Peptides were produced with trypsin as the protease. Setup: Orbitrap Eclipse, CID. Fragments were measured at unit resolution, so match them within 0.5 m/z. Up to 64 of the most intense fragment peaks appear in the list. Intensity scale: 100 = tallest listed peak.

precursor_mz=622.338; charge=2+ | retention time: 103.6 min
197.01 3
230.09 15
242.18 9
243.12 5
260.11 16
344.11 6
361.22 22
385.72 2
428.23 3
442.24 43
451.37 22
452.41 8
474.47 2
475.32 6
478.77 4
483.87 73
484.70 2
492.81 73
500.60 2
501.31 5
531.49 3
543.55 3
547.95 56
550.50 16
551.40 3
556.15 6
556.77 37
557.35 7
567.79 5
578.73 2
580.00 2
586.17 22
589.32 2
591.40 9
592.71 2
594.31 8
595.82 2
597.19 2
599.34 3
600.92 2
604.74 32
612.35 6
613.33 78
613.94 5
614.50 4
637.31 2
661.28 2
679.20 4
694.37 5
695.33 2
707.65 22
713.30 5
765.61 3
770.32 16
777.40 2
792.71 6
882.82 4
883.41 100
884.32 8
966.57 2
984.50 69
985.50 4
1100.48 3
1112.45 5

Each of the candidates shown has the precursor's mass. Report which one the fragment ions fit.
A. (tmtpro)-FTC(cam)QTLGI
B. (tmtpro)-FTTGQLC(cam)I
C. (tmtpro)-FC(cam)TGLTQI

C ((tmtpro)-FC(cam)TGLTQI). A count of matched b and y ions gives 5 for A, 3 for B and 12 for C.

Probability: 0.99
Annotation: 242.18 is y2-H2O | 260.11 is y2 | 344.11 is y3-NH3 | 361.22 is y3 | 474.47 is y4 | 531.49 is y5 | 594.31 is b2-H2O | 612.35 is b2 | 613.33 is parent-H2O++ | 713.30 is b3 | 770.32 is b4 | 883.41 is b5 | 884.32 is b5 M+1 | 966.57 is b6-H2O | 984.50 is b6 | 985.50 is b6 M+1 | 1112.45 is b7